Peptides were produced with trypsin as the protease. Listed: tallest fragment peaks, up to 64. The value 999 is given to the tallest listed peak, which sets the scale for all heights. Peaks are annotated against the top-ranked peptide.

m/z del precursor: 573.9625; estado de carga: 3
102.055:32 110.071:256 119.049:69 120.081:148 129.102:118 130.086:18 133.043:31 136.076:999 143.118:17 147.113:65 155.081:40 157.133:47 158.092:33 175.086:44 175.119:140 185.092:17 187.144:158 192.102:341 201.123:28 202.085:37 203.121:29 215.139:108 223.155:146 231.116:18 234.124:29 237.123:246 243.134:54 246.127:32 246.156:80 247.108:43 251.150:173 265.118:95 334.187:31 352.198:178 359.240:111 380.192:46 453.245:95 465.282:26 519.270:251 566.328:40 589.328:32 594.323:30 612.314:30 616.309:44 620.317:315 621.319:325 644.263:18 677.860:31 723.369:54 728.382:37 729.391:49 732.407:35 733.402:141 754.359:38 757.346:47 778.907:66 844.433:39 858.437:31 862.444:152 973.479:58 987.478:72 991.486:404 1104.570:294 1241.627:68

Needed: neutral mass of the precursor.
1718.866 Da, where the mass equals 3 times (m/z − 1.00728).

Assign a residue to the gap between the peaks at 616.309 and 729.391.
The distance between the peaks is 113.082, which fits the residue mass of leucine or isoleucine (L/I), 113.084.

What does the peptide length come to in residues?
The peptide has 14 residues.

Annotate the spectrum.
175.119	y1 +R
246.156	y2 +A
359.240	y3 +L
519.270	y4 +C[Carbamidomethyl]
620.317	y5 +T
733.402	y6 +L
862.444	y7 +E
991.486	y8 +E
1104.570	y9 +I
1241.627	y10 +H
621.319	y10^2
677.860	y11^2 +I
728.382	y12^2 +T
778.907	y13^2 +T
265.118	b2 +YT
616.309	b5 +TIH
729.391	b6 +I
858.437	b7 +E
987.478	b8 +E
158.092	y1-NH3
844.433	y7-H2O
973.479	y8-H2O
612.314	y10-H2O^2
247.108	b2-H2O
237.123	a2
187.144	internal TI-CO
215.139	internal TI
223.155	internal IH-CO
243.134	internal IE
251.150	internal IH
334.187	internal TIH-H2O
352.198	internal TIH
380.192	internal HIE
453.245	internal TTIH
465.282	internal TIHI
102.055	Imm-E
110.071	Imm-H
133.043	Imm-C(cam)
136.076	Imm-Y

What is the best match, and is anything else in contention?
YTTIHIEELTC[Carbamidomethyl]LAR (0.99)

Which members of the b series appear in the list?
b2, b5, b6, b7 and b8.

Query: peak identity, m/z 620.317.
Peak at m/z 620.317, assigned y5: the last 5 residues (TCLAR), charge 1+.

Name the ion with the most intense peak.
The ion Imm-Y gives the peak at m/z 136.076; it corresponds to the immonium ion of tyrosine.